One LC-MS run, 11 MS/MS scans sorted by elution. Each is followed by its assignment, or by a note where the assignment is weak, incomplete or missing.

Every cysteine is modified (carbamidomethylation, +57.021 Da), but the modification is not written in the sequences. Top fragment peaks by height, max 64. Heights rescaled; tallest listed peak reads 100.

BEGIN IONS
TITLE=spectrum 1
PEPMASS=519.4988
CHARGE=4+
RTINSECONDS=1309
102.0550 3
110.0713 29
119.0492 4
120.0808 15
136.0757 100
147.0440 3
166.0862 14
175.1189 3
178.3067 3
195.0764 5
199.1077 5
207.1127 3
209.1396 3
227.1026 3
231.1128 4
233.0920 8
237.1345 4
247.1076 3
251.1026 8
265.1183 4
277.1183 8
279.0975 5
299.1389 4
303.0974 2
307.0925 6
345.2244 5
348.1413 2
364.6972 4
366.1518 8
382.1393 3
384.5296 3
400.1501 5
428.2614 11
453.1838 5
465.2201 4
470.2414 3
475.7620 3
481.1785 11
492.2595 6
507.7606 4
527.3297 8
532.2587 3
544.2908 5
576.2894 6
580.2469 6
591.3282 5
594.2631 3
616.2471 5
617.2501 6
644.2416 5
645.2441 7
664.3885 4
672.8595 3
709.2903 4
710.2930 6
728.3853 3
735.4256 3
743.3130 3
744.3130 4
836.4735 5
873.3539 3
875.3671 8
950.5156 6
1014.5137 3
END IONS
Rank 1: NPEYYGSLHNTAHVM(ox)LGR
Probability: 90%
Chemical formula: C90H135N27O28S
Error: -1.4 ppm
Measured neutral mass: 2073.966 Da
Termini: one end was not made by the enzyme
Fragment ions:
m/z 175.12: y1
m/z 345.22: y3
m/z 492.26: y4
m/z 591.33: y5
m/z 728.39: y6
m/z 364.70: y6^2
m/z 1014.51: y9
m/z 507.76: y9^2
m/z 576.29: y10^2
m/z 384.53: y10^3
m/z 470.24: y13^3
m/z 428.26: y4-CH4SO
m/z 527.33: y5-CH4SO
m/z 664.39: y6-CH4SO
m/z 735.43: y7-CH4SO
m/z 836.47: y8-CH4SO
m/z 950.52: y9-CH4SO
m/z 475.76: y9-CH4SO^2
m/z 544.29: y10-CH4SO^2
m/z 195.08: b2-NH3
m/z 199.11: PE-CO internal
m/z 209.14: HV-CO internal
m/z 227.10: PE internal
m/z 237.13: HV internal
m/z 102.06: immonium E
m/z 110.07: immonium H
m/z 136.08: immonium Y

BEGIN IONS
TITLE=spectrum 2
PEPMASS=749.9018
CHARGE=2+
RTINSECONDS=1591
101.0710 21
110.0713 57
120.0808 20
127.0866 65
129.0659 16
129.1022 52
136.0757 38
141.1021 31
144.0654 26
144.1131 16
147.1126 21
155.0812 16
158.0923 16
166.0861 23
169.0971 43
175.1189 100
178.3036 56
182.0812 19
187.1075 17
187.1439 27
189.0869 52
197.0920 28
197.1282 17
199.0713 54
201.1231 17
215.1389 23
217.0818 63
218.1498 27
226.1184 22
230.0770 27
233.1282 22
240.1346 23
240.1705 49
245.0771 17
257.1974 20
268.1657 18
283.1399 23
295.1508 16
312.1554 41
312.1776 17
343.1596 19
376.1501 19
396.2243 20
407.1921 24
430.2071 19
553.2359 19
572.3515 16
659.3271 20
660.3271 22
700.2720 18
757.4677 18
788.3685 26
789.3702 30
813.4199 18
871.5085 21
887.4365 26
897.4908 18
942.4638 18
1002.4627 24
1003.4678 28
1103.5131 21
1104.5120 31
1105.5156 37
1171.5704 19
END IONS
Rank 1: unidentified
Measured neutral mass: 1497.789 Da

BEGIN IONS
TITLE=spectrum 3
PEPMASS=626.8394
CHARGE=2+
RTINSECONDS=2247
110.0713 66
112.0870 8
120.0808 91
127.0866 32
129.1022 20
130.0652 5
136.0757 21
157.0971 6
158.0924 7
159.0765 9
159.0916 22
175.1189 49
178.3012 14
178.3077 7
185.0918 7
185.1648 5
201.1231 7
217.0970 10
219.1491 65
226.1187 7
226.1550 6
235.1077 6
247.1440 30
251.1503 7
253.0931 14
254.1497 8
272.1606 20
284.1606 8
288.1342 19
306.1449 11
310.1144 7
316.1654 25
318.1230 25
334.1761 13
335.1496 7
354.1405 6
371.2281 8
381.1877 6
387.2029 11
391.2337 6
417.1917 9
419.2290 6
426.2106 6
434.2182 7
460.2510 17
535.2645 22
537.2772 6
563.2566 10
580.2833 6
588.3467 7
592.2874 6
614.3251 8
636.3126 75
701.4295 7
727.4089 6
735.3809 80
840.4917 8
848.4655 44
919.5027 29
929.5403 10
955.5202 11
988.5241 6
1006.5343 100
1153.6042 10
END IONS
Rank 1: VFSALVTTVCR
Probability: 99%
Chemical formula: C55H93N15O16S
Error: -0.2 ppm
Protein's organism: Scylla paramamosain
Measured neutral mass: 1251.664 Da
Termini: one end was not made by the enzyme
Fragment ions:
m/z 175.12: y1
m/z 335.15: y2
m/z 434.22: y3
m/z 535.26: y4
m/z 636.31: y5
m/z 735.38: y6
m/z 848.47: y7
m/z 919.50: y8
m/z 460.25: y8^2
m/z 1006.53: y9
m/z 1153.60: y10
m/z 247.14: b2
m/z 334.18: b3
m/z 158.09: y1-NH3
m/z 318.12: y2-NH3
m/z 417.19: y3-NH3
m/z 988.52: y9-H2O
m/z 316.17: b3-H2O
m/z 387.20: b4-H2O
m/z 219.15: a2
m/z 159.08: SA internal
m/z 201.12: VT internal
m/z 217.10: FS-H2O internal
m/z 235.11: FS internal
m/z 254.15: SAL-H2O internal
m/z 272.16: SAL internal
m/z 288.13: FSA-H2O internal
m/z 306.14: FSA internal
m/z 371.23: SALV internal
m/z 419.23: FSAL internal
m/z 112.09: immonium R-NH3
m/z 120.08: immonium F

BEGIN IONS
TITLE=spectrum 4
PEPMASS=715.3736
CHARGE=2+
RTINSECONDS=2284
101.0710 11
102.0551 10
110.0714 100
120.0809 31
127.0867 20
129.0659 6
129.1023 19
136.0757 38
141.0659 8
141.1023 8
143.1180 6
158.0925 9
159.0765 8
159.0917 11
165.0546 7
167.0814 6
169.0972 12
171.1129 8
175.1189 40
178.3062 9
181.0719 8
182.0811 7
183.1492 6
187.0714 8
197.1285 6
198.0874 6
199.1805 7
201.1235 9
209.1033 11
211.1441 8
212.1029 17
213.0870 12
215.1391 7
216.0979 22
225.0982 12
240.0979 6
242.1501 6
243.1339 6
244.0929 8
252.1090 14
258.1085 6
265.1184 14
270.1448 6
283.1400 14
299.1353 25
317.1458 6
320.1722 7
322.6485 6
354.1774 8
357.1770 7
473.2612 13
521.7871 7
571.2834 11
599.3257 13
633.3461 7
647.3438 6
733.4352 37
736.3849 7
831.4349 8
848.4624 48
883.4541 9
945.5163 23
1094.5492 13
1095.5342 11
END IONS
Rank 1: TNTAPPN(deam)GFQILR
Probability: 99%
Chemical formula: C63H100N18O20
Error: -2.4 ppm
Protein's organism: Scylla paramamosain
Measured neutral mass: 1428.733 Da
Fragment ions:
m/z 175.12: y1
m/z 733.44: y6
m/z 848.46: y7
m/z 945.52: y8
m/z 473.26: y8^2
m/z 521.79: y9^2
m/z 216.10: b2
m/z 317.15: b3
m/z 158.09: y1-NH3
m/z 831.43: y7-NH3
m/z 198.09: b2-H2O
m/z 299.14: b3-H2O
m/z 270.14: TAP internal
m/z 101.07: immonium Q
m/z 120.08: immonium F

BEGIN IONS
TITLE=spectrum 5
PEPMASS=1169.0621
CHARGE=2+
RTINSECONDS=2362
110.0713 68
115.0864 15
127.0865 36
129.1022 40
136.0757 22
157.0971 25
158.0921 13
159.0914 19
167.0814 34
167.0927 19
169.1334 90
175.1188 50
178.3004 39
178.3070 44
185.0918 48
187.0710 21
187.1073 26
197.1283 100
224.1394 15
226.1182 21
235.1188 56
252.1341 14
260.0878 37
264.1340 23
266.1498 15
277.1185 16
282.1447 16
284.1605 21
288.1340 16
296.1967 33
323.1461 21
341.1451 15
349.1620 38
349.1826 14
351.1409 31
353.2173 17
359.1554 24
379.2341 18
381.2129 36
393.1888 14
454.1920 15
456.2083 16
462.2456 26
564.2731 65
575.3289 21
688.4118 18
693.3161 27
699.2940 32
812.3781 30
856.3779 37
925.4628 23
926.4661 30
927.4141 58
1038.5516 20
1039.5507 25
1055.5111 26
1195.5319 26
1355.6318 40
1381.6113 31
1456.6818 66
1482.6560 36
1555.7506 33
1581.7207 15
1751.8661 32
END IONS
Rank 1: no confident match
Measured neutral mass: 2336.110 Da

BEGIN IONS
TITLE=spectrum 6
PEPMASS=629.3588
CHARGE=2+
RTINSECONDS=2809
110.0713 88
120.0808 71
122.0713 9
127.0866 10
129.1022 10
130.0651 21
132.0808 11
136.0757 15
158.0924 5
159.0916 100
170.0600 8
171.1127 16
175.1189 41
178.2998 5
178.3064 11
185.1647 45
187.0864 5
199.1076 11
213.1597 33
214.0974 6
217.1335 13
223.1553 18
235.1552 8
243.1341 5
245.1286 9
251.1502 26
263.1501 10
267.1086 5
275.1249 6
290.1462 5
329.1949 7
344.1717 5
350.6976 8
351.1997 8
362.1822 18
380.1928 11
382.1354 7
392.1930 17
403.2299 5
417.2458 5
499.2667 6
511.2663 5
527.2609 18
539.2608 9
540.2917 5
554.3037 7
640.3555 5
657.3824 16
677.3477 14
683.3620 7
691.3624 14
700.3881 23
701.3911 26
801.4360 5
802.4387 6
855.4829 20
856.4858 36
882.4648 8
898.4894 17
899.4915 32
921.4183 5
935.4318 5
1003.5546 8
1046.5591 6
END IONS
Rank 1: VLFPTPAK(carb)WR
Probability: 90%
Chemical formula: C61H92N16O13
Error: +0.1 ppm
Protein's organism: Scylla paramamosain
Measured neutral mass: 1256.703 Da
Fragment ions:
m/z 175.12: y1
m/z 700.39: y5
m/z 350.70: y5^2
m/z 801.44: y6
m/z 898.49: y7
m/z 213.16: b2
m/z 158.09: y1-NH3
m/z 344.17: y2-NH3
m/z 683.36: y5-NH3
m/z 185.16: a2
m/z 120.08: immonium F
m/z 159.09: immonium W

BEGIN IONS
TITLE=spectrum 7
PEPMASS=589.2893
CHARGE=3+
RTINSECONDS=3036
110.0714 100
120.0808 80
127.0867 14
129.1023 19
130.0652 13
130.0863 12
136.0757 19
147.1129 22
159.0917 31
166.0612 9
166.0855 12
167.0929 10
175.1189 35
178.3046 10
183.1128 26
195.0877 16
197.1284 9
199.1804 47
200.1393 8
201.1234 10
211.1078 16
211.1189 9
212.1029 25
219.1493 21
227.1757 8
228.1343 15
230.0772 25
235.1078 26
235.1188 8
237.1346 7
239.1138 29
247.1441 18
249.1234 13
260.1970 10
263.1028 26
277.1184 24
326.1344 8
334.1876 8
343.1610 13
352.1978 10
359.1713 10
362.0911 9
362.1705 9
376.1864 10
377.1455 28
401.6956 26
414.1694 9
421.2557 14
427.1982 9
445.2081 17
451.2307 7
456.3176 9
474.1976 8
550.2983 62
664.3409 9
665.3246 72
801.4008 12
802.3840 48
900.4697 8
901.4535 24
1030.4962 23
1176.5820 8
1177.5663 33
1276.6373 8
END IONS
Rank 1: LNDFVFEVHN(deam)EFVR
Probability: 99%
Chemical formula: C82H116N20O24
Error: -0.6 ppm
Measured neutral mass: 1764.846 Da
Fragment ions:
m/z 175.12: y1
m/z 421.26: y3
m/z 550.30: y4
m/z 665.32: y5
m/z 802.38: y6
m/z 401.70: y6^2
m/z 901.45: y7
m/z 451.23: y7^2
m/z 1030.50: y8
m/z 1177.57: y9
m/z 1276.64: y10
m/z 228.13: b2
m/z 343.16: b3
m/z 211.11: b2-NH3
m/z 326.13: b3-NH3
m/z 200.14: a2
m/z 219.15: FV-CO internal
m/z 230.08: ND internal
m/z 235.11: DF-CO internal
m/z 237.13: VH internal
m/z 247.14: FV internal
m/z 249.12: FE-CO internal
m/z 263.10: DF internal
m/z 277.12: FE internal
m/z 362.17: DFV internal
m/z 376.19: VFE internal
m/z 377.15: NDF internal
m/z 110.07: immonium H
m/z 120.08: immonium F

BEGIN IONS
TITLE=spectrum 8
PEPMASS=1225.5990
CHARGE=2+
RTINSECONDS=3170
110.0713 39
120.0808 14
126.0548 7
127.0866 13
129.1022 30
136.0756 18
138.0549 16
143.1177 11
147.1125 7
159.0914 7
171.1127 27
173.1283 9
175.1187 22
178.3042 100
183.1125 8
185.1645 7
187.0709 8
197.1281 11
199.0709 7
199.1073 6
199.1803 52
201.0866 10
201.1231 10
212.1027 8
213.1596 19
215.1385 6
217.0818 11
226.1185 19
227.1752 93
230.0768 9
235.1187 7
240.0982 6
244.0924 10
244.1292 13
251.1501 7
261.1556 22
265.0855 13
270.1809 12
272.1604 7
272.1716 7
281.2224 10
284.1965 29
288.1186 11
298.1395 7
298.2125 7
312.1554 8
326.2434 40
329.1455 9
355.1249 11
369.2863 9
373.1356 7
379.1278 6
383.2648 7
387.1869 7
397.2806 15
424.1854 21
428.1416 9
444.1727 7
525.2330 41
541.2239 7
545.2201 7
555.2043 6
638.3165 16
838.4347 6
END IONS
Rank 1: LLVAVTDAEQDVNDESIITM(diox)NK
Probability: 40%
Measured neutral mass: 2449.183 Da
Fragment ions:
m/z 147.11: y1
m/z 261.16: y2
m/z 424.19: y3
m/z 525.23: y4
m/z 638.32: y5
m/z 838.43: y7
m/z 227.18: b2
m/z 326.24: b3
m/z 397.28: b4
m/z 129.10: y1-H2O
m/z 244.13: y2-NH3
m/z 199.18: a2
m/z 369.29: a4
m/z 270.18: VAV internal
m/z 272.16: AVT internal
m/z 284.20: LVA internal
m/z 288.12: TDA internal
m/z 329.15: AEQ internal
m/z 355.12: EQD-H2O internal
m/z 373.14: EQD internal
m/z 379.13: TM(diox)N internal
m/z 383.26: LVAV internal
m/z 387.19: AVTD internal
m/z 444.17: DAEQ internal

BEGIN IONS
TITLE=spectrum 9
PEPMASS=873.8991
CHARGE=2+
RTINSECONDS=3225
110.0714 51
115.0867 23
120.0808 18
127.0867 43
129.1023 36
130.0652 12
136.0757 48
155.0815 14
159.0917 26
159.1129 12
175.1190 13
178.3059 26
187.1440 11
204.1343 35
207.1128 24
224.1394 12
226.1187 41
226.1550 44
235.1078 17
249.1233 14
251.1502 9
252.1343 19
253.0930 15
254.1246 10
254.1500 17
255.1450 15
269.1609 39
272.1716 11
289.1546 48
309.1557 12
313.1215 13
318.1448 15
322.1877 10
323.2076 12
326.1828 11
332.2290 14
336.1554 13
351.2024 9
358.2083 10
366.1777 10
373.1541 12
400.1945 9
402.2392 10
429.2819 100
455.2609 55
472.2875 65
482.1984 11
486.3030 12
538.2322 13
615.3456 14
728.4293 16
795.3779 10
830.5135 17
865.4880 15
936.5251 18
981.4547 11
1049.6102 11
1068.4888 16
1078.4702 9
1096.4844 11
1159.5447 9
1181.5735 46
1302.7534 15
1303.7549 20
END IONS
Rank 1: NREPYYWSLPQM(ox)F
Probability: 50%
Measured neutral mass: 1745.784 Da
Fragment ions:
m/z 313.12: y2
m/z 538.23: y4
m/z 400.19: b3
m/z 1096.48: b8
m/z 249.12: y2-CH4SO
m/z 254.12: b2-NH3
m/z 1078.47: b8-H2O
m/z 1068.49: a8
m/z 120.08: immonium F
m/z 136.08: immonium Y
m/z 159.09: immonium W

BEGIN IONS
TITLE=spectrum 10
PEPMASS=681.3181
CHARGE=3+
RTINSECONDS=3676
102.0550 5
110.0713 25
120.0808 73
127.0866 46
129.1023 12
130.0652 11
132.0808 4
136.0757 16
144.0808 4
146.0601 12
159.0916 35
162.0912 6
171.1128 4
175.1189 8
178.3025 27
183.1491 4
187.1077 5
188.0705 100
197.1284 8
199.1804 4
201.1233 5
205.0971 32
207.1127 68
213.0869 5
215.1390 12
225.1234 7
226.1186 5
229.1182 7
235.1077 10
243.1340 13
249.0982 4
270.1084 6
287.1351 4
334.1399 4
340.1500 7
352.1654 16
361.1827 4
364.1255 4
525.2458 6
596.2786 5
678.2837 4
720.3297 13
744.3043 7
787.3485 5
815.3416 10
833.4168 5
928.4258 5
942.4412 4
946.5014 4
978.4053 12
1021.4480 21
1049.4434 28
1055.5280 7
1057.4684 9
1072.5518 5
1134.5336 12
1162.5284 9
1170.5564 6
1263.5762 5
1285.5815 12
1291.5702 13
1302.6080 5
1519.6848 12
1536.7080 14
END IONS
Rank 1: no reliable match
Measured neutral mass: 2040.932 Da

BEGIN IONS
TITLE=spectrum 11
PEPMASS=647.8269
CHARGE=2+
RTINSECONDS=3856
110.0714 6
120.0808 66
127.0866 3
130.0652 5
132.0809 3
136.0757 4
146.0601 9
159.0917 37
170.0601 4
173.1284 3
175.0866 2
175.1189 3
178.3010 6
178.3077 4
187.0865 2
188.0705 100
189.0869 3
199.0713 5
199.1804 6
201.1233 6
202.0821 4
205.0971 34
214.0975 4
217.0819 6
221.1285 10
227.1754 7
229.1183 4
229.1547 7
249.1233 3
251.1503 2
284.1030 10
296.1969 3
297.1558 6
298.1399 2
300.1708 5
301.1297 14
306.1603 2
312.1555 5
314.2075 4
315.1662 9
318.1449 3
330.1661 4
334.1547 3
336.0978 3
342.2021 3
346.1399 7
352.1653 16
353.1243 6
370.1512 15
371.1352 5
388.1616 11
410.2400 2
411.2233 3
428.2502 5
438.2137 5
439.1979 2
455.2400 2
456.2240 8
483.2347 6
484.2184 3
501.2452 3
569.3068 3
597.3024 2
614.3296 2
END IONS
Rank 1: WNSILLDTFW
Probability: 99%
Chemical formula: C64H87N13O16
Error: -0.1 ppm
Measured neutral mass: 1293.639 Da
Termini: one end was not made by the enzyme
Fragment ions:
m/z 205.10: y1
m/z 352.17: y2
m/z 301.13: b2
m/z 388.16: b3
m/z 501.25: b4
m/z 614.33: b5
m/z 187.09: y1-H2O
m/z 334.15: y2-H2O
m/z 284.10: b2-NH3
m/z 370.15: b3-H2O
m/z 371.14: b3-NH3
m/z 483.23: b4-H2O
m/z 484.22: b4-NH3
m/z 597.30: b5-NH3
m/z 173.13: SI-CO internal
m/z 189.09: DT-CO internal
m/z 199.07: DT-H2O internal
m/z 199.18: IL-CO internal
m/z 201.12: SI internal
m/z 202.08: NS internal
m/z 217.08: DT internal
m/z 221.13: TF-CO internal
m/z 227.18: IL internal
m/z 229.12: LD internal
m/z 249.12: TF internal
m/z 296.20: SIL-H2O internal
m/z 297.16: NSI-H2O internal
m/z 312.16: LDT-H2O internal
m/z 314.21: SIL internal
m/z 315.17: NSI internal
m/z 330.17: LDT internal
m/z 342.20: LLD internal
m/z 428.25: NSIL internal
m/z 120.08: immonium F
m/z 159.09: immonium W

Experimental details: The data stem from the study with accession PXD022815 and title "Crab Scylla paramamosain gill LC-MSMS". The sample material stems from Scylla paramamosain. Enzyme used for proteolysis: trypsin. These are HCD spectra acquired on Orbitrap Fusion Lumos.